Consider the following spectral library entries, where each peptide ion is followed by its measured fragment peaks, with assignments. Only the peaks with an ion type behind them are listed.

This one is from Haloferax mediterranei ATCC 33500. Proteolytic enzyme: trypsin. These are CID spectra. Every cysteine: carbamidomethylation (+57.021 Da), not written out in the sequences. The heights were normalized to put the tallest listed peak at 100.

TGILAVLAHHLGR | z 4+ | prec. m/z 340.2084
72.0806 <100> imm(V)
73.0827 <19> imm(V) 13C
86.0952 <49> imm(L/I)
110.0719 <59> imm(H)
272.1591 <42> b3+
310.1754 <62> y5++
325.1883 <9> y9+++
345.6938 <26> y6++
402.2358 <63> y7++
451.7748 <20> y8++
456.2854 <11> b5+
482.2828 <29> y4+
487.2956 <10> y9++
543.8262 <16> y10++
619.3420 <43> y5+
690.3701 <22> y6+
Match confidence: 99%

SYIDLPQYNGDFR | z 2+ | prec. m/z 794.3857
86.0958 <31> imm(L/I)
120.0784 <11> imm(F)
136.0739 <13> imm(Y)
175.1177 <15> y1+
201.1217 <8> internal ID-CO
223.1069 <47> a2+
229.1166 <15> internal ID
251.1025 <44> b2+
322.1841 <62> y2+
342.2007 <9> internal IDL
392.1816 <9> internal YID
461.2007 <32> b4-H2O+
479.2161 <71> b4+
494.2314 <13> y4+
498.7242 <14> y8++
564.2988 <14> a5+
592.2980 <36> b5+
817.4066 <10> b7+
979.4283 <16> y8-NH3+
996.4558 <100> y8+
1109.5356 <8> y9+
Match confidence: 90%

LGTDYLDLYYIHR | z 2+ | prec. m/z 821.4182
171.1136 <30> b2+
175.1166 <39> y1+
272.1538 <26> b3+
312.1740 <62> y2+
588.3256 <51> y4+
663.3228 <24> b6+
751.3804 <39> y5+
764.8815 <31> y12++
812.4069 <100> precursor-H2O++
864.4659 <76> y6+
979.4958 <91> y7+
1092.5808 <63> y8+
Match confidence: 99%